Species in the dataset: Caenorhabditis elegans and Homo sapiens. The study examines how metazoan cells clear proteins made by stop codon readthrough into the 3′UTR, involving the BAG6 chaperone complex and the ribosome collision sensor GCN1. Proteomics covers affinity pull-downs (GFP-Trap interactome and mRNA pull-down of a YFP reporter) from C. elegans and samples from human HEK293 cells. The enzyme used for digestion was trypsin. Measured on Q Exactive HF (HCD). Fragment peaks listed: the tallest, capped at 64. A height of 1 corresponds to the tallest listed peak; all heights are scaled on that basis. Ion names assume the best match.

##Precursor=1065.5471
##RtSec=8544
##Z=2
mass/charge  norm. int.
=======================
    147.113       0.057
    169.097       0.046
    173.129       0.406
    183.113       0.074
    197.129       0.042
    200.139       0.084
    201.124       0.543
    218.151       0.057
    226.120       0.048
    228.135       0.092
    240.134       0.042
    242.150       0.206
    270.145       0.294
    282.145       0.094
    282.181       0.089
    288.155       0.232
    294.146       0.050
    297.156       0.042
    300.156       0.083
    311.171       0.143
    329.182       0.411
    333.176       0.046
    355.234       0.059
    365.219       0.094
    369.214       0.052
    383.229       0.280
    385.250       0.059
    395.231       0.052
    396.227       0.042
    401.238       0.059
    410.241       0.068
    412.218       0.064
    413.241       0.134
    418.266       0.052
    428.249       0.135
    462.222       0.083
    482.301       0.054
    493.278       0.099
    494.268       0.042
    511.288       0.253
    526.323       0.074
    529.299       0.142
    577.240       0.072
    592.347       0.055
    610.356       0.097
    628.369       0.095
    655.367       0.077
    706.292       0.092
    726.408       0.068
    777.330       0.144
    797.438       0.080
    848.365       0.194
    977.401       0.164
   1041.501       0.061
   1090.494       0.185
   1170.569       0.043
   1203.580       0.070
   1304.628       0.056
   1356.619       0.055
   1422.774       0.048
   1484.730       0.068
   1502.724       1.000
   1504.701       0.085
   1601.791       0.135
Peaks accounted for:
147.113  y1
333.176  y3
462.222  y4
577.240  y5
706.292  y6
777.330  y7
848.365  y8
977.401  y9
1090.494  y10
1203.580  y11
1304.628  y12
1502.724  y14
1601.791  y15
201.124  b2
288.155  b3
401.238  b4
529.299  b5
628.369  b6
1484.730  y14-H2O
183.113  b2-H2O
270.145  b3-H2O
383.229  b4-H2O
511.288  b5-H2O
610.356  b6-H2O
173.129  a2
197.129  int VP
200.139  int QV-CO
228.135  int QV
242.150  int LQ
282.145  int PTT-H2O
300.156  int PTT
311.171  int SLQ-H2O
329.182  int SLQ
413.241  int PTTI
428.249  int VSLQ
526.323  int PTTII
655.367  int PTTIIE
Possible sequences: {"TVSLQVPTTIIEAAEDEADK": "98%"}
Modifications: none; Elemental formula: C91H152N22O36; Mass error: +2.7 ppm; Bond coverage: 16 of 19; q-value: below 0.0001; Protein match: Ammonium transporter (amt-4, Q17663); Position in protein: 551-570; Neutral mass: 2129.080 Da